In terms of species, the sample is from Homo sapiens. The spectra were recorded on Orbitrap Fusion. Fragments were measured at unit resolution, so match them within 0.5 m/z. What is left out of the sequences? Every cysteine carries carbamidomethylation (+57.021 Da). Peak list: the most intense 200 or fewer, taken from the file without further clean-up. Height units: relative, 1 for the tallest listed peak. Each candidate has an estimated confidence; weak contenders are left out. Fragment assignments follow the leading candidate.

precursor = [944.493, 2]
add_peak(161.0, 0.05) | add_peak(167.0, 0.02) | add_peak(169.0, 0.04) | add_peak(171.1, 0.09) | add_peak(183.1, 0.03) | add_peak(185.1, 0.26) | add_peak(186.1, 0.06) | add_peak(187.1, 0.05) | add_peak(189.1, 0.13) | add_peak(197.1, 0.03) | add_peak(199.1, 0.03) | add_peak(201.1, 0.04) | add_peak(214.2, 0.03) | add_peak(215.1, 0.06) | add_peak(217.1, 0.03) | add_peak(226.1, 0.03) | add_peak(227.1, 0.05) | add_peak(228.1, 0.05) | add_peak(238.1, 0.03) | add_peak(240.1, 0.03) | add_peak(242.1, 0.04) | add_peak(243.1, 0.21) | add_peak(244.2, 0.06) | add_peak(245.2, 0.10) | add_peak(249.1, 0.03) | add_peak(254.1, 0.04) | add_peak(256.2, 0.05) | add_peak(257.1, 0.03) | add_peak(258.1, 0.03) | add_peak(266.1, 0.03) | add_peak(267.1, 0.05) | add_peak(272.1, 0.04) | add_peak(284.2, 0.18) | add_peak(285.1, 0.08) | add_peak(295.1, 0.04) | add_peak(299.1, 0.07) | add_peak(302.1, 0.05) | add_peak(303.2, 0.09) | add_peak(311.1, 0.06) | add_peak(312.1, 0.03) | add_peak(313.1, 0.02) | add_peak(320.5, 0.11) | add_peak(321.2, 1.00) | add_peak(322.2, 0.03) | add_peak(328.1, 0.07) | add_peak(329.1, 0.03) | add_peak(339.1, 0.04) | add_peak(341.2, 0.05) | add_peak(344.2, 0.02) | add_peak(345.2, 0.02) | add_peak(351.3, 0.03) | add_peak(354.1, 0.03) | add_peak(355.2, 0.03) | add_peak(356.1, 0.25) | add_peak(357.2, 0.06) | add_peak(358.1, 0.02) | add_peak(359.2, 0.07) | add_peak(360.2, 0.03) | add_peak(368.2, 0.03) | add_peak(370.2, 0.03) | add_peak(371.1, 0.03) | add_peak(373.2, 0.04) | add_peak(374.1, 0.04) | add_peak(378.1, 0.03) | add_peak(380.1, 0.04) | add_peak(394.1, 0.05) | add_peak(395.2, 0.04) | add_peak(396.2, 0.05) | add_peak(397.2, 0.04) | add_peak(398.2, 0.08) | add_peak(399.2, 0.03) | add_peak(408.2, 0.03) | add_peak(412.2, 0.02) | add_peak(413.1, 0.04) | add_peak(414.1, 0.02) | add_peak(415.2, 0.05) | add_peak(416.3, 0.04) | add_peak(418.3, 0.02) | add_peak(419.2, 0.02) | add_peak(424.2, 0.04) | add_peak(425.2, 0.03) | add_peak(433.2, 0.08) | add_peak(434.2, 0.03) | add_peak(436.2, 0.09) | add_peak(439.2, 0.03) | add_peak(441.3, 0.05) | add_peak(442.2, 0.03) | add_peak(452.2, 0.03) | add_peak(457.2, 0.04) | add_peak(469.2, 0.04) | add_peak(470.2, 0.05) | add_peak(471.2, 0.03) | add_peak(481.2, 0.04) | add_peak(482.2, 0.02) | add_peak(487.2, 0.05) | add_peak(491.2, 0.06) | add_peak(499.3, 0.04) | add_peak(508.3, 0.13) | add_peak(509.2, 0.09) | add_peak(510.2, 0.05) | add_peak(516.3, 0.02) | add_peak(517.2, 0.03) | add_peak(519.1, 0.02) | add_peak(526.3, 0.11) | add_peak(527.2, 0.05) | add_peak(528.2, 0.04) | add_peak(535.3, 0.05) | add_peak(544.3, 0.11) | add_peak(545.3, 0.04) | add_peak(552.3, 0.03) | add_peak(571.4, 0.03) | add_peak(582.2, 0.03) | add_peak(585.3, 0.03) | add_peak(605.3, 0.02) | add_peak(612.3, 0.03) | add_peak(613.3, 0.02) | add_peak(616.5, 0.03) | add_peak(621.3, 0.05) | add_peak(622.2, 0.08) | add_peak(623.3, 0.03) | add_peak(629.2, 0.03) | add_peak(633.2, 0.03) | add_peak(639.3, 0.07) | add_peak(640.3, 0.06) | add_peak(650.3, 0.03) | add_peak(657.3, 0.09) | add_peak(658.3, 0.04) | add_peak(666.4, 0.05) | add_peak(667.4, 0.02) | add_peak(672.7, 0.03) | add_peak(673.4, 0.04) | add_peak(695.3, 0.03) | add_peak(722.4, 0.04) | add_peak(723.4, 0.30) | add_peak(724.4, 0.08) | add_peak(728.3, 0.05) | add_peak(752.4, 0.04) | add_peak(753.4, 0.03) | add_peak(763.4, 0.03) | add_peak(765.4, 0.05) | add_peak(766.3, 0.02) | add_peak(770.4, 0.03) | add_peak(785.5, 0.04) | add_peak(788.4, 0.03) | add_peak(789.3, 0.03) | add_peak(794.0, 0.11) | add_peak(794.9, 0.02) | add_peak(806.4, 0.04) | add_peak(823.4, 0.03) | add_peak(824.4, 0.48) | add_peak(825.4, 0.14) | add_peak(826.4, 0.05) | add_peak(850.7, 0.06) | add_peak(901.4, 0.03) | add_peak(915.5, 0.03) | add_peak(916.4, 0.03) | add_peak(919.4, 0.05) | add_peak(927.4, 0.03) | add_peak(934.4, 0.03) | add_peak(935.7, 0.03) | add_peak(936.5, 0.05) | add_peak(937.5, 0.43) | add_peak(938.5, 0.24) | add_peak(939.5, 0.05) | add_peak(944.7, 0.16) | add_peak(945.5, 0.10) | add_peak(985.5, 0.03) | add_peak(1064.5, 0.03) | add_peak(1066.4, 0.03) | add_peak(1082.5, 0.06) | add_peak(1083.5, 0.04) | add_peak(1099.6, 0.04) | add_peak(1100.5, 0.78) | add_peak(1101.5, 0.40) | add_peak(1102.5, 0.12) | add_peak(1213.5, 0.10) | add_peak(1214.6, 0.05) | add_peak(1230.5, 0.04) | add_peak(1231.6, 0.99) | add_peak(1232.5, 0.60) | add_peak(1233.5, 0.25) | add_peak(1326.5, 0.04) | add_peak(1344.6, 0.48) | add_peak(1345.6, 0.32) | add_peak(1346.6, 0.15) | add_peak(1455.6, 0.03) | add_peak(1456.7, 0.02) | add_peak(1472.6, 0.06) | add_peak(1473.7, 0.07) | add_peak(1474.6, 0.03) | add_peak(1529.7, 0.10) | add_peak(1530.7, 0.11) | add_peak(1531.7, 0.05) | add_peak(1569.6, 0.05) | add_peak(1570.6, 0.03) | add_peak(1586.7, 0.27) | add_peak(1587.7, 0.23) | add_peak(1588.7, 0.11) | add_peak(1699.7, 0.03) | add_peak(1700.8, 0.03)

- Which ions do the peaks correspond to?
  y(2) (321.2); y(10) (1231.6); y(9) (1100.5); y(10) isotope (1232.5); y(7) (824.4); y(11) (1344.6); y(8) (937.5); y(9) isotope (1101.5); y(11) isotope (1345.6); y(6) (723.4); y(14) (1586.7); y(1) (185.1); y(8) isotope (938.5); y(14) isotope (1587.7); b(3)-H2O (284.2); y(7) isotope (825.4); b(2) (189.1); b(6) (544.3); y(14)++ (794.0); b(6)-H2O (526.3); y(13) isotope (1530.7); y(13) (1529.7); y(10)-H2O (1213.5); y(3) (436.2); b(7) (657.3); y(2)-H2O (303.2); b(2)-H2O (171.1); y(6) isotope (724.4); b(5)-H2O (398.2); b(7)-H2O (639.3); y(12) isotope (1473.7); b(4) (359.2); y(12) (1472.6); y(5) (666.4); a(2) (161.0); b(3) (302.1); b(4)-H2O (341.2); y(4) (535.3); b(6) isotope (545.3); y(7)-H2O (806.4); b(7) isotope (658.3); b(8)-H2O (770.4); b(8) (788.4); b(10) (1064.5); b(5)-H2O isotope (399.2); b(9)-NH3 (934.4); y(1)-H2O (167.0); y(5) isotope (667.4)

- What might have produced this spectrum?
  STIGGQIMYLTGMVDK[Label:13C(6)15N(2)]R[Label:13C(6)15N(4)]
P(correct): 99%

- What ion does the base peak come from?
  The peak at m/z 321.2 comes from y(2), that is, the last 2 residues (KR), charge 1+.

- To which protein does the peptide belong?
  Eukaryotic peptide chain release factor GTP-binding subunit ERF3A (GSPT1, P15170), residues 88 to 104.